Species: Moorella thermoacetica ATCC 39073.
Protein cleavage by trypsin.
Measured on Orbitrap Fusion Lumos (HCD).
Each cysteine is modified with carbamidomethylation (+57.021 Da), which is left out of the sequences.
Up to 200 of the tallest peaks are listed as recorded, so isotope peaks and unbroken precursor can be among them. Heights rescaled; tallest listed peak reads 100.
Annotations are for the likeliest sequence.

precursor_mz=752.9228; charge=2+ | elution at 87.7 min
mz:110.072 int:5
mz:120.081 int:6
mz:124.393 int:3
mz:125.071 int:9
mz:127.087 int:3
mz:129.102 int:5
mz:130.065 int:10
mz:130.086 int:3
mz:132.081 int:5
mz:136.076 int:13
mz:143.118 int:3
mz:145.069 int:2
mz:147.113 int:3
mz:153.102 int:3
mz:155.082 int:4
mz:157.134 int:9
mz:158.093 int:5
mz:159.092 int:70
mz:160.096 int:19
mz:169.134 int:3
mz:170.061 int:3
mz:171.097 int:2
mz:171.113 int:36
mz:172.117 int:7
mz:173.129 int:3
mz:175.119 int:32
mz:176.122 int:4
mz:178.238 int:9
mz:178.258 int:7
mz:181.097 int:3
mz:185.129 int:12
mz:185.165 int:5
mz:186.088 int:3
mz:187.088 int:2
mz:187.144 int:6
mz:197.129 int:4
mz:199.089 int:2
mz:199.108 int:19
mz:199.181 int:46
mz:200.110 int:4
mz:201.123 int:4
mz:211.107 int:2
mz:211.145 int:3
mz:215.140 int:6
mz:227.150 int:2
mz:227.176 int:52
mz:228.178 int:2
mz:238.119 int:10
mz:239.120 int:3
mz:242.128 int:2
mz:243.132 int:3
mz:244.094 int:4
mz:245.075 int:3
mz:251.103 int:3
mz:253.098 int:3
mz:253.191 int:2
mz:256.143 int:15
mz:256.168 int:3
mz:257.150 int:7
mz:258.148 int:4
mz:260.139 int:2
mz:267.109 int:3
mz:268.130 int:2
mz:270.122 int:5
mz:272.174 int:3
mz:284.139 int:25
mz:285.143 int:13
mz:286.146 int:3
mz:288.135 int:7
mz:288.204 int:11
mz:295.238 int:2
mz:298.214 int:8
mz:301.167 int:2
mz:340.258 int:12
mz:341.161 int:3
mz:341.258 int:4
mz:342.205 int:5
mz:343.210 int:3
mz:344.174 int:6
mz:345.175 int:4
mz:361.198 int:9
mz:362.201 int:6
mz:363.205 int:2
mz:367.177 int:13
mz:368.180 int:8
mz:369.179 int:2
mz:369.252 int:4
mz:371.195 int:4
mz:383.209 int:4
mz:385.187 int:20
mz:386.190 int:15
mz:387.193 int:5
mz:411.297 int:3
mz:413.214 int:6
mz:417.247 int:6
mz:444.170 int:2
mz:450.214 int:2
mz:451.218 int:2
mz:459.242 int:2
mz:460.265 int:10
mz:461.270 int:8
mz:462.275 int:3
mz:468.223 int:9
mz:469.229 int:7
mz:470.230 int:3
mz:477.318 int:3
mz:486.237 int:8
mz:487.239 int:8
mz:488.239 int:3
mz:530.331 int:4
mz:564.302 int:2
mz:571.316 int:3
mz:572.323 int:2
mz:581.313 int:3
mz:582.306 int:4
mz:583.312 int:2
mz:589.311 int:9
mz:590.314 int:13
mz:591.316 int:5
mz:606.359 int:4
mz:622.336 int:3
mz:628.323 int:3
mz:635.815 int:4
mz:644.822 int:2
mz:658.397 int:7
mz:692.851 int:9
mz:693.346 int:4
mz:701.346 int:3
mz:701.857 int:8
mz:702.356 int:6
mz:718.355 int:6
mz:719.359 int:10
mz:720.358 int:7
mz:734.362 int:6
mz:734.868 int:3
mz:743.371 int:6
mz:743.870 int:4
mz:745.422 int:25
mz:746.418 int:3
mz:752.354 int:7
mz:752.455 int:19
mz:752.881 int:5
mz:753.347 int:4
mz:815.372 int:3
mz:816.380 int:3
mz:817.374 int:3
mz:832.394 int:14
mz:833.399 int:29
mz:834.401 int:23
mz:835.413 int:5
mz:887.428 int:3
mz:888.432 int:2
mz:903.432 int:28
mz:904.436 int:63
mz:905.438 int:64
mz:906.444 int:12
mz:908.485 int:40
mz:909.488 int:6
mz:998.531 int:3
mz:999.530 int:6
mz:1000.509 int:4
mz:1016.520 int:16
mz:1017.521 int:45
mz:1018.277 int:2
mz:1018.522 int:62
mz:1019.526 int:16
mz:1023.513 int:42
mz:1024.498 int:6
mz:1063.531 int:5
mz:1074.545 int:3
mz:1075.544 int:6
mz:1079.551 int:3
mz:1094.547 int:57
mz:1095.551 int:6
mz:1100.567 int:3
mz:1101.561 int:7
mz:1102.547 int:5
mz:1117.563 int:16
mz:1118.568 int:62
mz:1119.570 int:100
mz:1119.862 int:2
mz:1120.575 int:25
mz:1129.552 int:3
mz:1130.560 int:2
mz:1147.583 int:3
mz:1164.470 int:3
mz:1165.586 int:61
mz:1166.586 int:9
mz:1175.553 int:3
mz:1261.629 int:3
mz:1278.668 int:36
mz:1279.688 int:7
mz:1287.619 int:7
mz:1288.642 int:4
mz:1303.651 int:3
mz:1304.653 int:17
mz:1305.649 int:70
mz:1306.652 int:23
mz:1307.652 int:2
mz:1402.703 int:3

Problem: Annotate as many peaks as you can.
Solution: 175.119 -> y1 | 288.204 -> y2 | 417.247 -> y3 | 530.331 -> y4 | 745.422 -> y6 | 908.485 -> y7 | 1023.513 -> y8 | 1094.547 -> y9 | 1165.586 -> y10 | 1278.668 -> y11 | 227.176 -> b2 | 340.258 -> b3 | 411.297 -> b4 | 158.093 -> y1-NH3 | 1147.583 -> y10-H2O | 199.181 -> a2 | 256.168 -> int(LAA) | 298.214 -> int(LLA) | 369.252 -> int(LLAA) | 371.195 -> int(QIE) | 136.076 -> imm Y | 176.122 -> y1 isotope | 228.178 -> b2 isotope | 909.488 -> y7 isotope | 1095.551 -> y9 isotope | 1166.586 -> y10 isotope

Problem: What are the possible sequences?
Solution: LLLAADYSQIELR
Confidence in the match: near certain, 99%
Looks chimeric with: TPWTLANEEVWR (2+, m/z 751.38): 199.108 -> b2 | 361.198 -> y2 | 385.187 -> b3 | 460.265 -> y3 | 486.237 -> b4 | 589.311 -> y4 | 718.355 -> y5 | 832.394 -> y6 | 903.432 -> y7 | 1016.520 -> y8 | 1117.563 -> y9 | 1303.651 -> y10